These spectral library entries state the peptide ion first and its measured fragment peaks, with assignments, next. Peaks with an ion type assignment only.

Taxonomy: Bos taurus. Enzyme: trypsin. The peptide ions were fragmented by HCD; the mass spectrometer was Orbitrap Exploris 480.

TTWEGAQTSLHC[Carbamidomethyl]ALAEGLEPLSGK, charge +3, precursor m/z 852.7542
"110.071","13" imm. H
"129.102","26" y1-H2O
"130.086","30" y1-NH3
"147.113","13" y1
"159.092","100" imm. W
"175.108","28" a2
"185.092","11" b2-H2O
"203.103","18" b2
"204.134","11" y2
"288.135","12" TW internal
"291.166","31" y3
"316.130","15" WE internal
"371.172","18" b3-H2O
"501.303","72" y5
"630.347","9" y6
"800.452","21" y8
"929.497","14" y9
"1000.534","22" y10
"1020.016","30" y20++
"1084.536","17" y21++
"1085.036","29" y21++ isotope
"1113.618","11" y11
"1177.581","11" y22++
"1178.076","18" y22++ isotope
"1344.691","12" y13
"1481.738","13" y14
Posterior probability: 0.99

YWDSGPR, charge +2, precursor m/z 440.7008
"112.087","2" imm. R-NH3
"136.076","100" imm. Y
"158.092","2" y1-NH3
"159.092","18" imm. W
"175.119","6" y1
"255.145","10" y2-NH3
"272.171","2" y2
"312.166","7" y3-NH3
"322.155","20" a2
"329.193","5" y3
"350.149","3" b2
"350.656","6" y6-NH3++
"399.196","3" y4-NH3
"416.225","48" y4
"513.242","3" y5-H2O
"514.224","4" y5-NH3
"531.252","74" y5
"700.305","2" y6-NH3
"717.331","35" y6
Posterior probability: 0.99

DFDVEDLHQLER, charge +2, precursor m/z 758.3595
"110.071","13" imm. H
"120.081","21" imm. F
"175.119","28" y1
"187.107","17" DV-CO internal
"215.102","8" DV internal
"235.107","98" a2
"263.102","49" b2
"304.161","10" y2
"344.143","8" DVE internal
"378.129","93" b3
"417.245","16" y3
"455.740","7" y7++
"477.197","9" b4
"511.254","8" y8-H2O++
"520.261","10" y8++
"545.304","33" y4
"569.795","18" y9++
"627.309","15" y10++
"682.363","56" y5
"795.447","45" y6
"910.473","59" y7
"1021.506","12" y8-H2O
"1039.515","100" y8
"1138.585","31" y9
"1253.611","41" y10
Posterior probability: 0.99

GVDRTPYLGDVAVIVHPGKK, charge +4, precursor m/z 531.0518
"110.071","44" imm. H
"129.102","100" a2
"136.076","35" imm. Y
"143.118","38" LG-CO internal
"147.113","29" y1
"171.113","33" LG internal
"187.107","28" VD-CO internal
"215.102","20" VD internal
"272.124","23" b3
"286.139","22" LGD internal
"313.666","22" b6++
"343.161","19" GDVA internal
"429.281","69" y4
"474.801","21" y9++
"566.340","25" y5
"665.409","31" y6
"761.392","26" a7
"778.493","56" y7
"789.389","69" b7
"877.560","36" y8
"948.602","23" y9
Posterior probability: 0.99

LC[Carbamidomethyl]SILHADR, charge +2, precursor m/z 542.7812
"110.071","49" imm. H
"133.043","15" imm. C(cam)
"175.119","52" y1
"274.122","19" b2
"343.143","22" b3-H2O
"361.153","16" b3
"361.182","19" y3
"486.239","23" y8++
"498.242","47" y4
"611.326","56" y5
"724.411","22" y6
"811.442","100" y7
"971.472","35" y8
Posterior probability: 0.99

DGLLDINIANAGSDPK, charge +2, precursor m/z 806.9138
"129.102","10" y1-H2O
"147.113","8" y1
"173.056","11" b2
"200.140","6" IN-CO internal
"201.123","10" LD-CO internal
"226.155","10" y2-H2O
"228.134","13" IN internal
"229.118","12" LD internal
"244.166","82" y2
"258.145","25" a3
"286.140","100" b3
"342.202","10" LLD internal
"343.161","13" DIN internal
"399.224","17" b4
"456.245","15" LDIN internal
"486.256","7" a5
"496.240","11" b5-H2O
"503.246","16" y5
"514.251","28" b5
"574.284","16" y6
"688.327","26" y7
"759.363","54" y8
"872.448","22" y9
"986.490","56" y10
"1099.575","22" y11
"1214.603","35" y12
"1327.688","13" y13
Posterior probability: 0.99